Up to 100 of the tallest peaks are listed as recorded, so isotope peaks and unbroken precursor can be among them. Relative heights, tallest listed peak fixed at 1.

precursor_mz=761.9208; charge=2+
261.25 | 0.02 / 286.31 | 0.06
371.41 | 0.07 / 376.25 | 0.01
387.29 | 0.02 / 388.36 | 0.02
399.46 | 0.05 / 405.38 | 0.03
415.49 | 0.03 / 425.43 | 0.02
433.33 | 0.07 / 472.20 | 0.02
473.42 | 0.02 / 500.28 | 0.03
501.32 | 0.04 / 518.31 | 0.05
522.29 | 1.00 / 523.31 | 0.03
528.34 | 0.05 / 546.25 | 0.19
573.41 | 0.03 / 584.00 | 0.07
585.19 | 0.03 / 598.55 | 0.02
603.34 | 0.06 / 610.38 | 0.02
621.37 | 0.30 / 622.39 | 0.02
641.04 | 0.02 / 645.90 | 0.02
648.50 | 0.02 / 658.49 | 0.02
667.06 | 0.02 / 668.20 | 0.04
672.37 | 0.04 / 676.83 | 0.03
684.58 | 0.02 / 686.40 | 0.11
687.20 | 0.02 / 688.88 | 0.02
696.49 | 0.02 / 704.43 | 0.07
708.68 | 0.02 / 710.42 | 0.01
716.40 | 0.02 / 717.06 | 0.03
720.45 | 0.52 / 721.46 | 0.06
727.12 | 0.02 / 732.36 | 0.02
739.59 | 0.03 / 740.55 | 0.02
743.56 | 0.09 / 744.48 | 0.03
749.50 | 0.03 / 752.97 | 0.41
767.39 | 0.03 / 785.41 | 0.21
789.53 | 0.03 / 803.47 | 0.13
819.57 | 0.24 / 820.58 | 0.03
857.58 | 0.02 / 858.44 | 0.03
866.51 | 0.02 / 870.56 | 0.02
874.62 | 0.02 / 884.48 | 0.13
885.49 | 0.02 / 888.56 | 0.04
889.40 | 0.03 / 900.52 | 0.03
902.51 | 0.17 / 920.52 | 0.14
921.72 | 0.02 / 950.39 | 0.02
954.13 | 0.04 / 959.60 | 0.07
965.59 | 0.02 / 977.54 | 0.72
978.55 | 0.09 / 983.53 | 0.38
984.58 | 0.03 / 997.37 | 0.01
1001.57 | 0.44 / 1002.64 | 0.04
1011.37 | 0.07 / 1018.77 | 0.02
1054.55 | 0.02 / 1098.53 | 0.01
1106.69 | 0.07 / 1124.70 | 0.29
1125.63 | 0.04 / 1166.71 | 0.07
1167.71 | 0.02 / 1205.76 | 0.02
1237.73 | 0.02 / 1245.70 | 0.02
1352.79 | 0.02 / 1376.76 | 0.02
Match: IGDLFGTVVVPFMK
P(correct): 99%
Alternatives: none close
Modifications: none
Calculated mass: 1521.8265 Da
Precursor mass error: +0.3 ppm
Matched intensity: 77%
Bond coverage: 11 of 13
Peak annotations: [(518.31, "a5"), (522.29, "y4"), (523.31, "y4 isotope"), (528.34, "b5-H2O"), (546.25, "b5"), (621.37, "y5"), (622.39, "y5 isotope"), (686.40, "b7-H2O"), (687.20, "b7-H2O isotope"), (704.43, "b7"), (720.45, "y6"), (721.46, "y6 isotope"), (752.97, "p-H2O++"), (785.41, "b8-H2O"), (803.47, "b8"), (819.57, "y7"), (820.58, "y7 isotope"), (884.48, "b9-H2O"), (885.49, "b9-H2O isotope"), (902.51, "b9"), (920.52, "y8"), (921.72, "y8 isotope"), (959.60, "y9-H2O"), (977.54, "y9"), (978.55, "y9 isotope"), (983.53, "b10-H2O"), (984.58, "b10-H2O isotope"), (1001.57, "b10"), (1002.64, "b10 isotope"), (1106.69, "y10-H2O"), (1124.70, "y10"), (1125.63, "y10 isotope"), (1237.73, "y11"), (1245.70, "b12"), (1352.79, "y12"), (1376.76, "b13")]

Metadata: The study's record names Bathymodiolus thermophilus and Bathymodiolus azoricus. Conditions of this sample: material: gill tissue. Protease for the digest: trypsin. The fragment scans are low resolution (about ±0.5 m/z).